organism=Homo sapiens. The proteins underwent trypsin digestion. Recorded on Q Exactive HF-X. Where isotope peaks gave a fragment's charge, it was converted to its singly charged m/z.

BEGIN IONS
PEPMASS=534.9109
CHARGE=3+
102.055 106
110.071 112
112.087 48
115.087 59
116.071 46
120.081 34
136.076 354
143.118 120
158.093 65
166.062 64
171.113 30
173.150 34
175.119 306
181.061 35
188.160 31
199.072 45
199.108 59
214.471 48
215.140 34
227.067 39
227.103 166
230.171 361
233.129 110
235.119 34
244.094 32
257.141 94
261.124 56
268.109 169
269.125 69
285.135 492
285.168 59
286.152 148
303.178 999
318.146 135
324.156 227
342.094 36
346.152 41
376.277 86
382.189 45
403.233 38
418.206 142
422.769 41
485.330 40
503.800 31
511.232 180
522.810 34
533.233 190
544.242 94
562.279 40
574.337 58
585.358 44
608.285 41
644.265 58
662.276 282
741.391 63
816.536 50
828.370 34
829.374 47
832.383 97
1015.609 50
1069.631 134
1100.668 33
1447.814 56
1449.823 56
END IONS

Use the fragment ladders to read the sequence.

For precursor m/z 534.9109 and charge 3+: neutral mass 1601.711 Da.

With water plus a proton (19.018) as the starting point, the y ladder from the C-terminus reads:
y1 175.119: +156.101 = R
y2 303.178: +128.059 = Q
y3 418.206: +115.028 = D
y4 533.233: +115.027 = D
y5 662.276: +129.043 = E
y7 832.383: +170.107 = a gap that may be A + V, or G + L/I (this step gives no order)
Remainder from the last y ion to MH+: 770.34 = residues not identified by this step

b fragments, read from the N-terminus, starting with one proton (1.007):
b2 285.135: +284.128 = a gap that may be F + H (this step gives no order)
b3 382.189: +97.054 = P
b4 511.232: +129.043 = E
b5 608.285: +97.053 = P
b7 828.370: +220.085 = a gap that may be G + Y (this step gives no order)

Across the two ladders, b 608.285 to the complement of y 832.383: 163.06 = Y
Across the two ladders, b 828.370 to the complement of y 832.383: 57.03 = G
Across the two ladders, b 828.370 to the complement of y 662.276: 113.08 = L/I

What the steps support is [284.128 Da]PEPYGLEDDQR; they leave the rest open. L stands for leucine or isoleucine, which have the same mass.

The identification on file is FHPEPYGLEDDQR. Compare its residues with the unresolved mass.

- FH: calculated 284.127, observed 284.128
Its calculated mass is 1601.711 Da, and the precursor gives 1601.711.

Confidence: near certain
Fragment annotation:
102.055,imm. E
110.071,imm. H
112.087,imm. R-NH3
120.081,imm. F
136.076,imm. Y
143.118,internal-GL-CO
158.093,y1-NH3
171.113,internal-GL
175.119,y1
199.108,internal-PE-CO
227.103,internal-PE
233.129,internal-PY-CO
235.119,internal-HP
244.094,internal-DQ
257.141,a2
261.124,internal-PY
285.135,b2
285.168,y2-H2O
286.152,y2-NH3
303.178,y2
318.146,internal-PYG
324.156,internal-PEP
382.189,b3
418.206,y3
511.232,b4
533.233,y4
544.242,internal-PEPYG
608.285,b5
644.265,y5-H2O
662.276,y5
828.370,b7
832.383,y7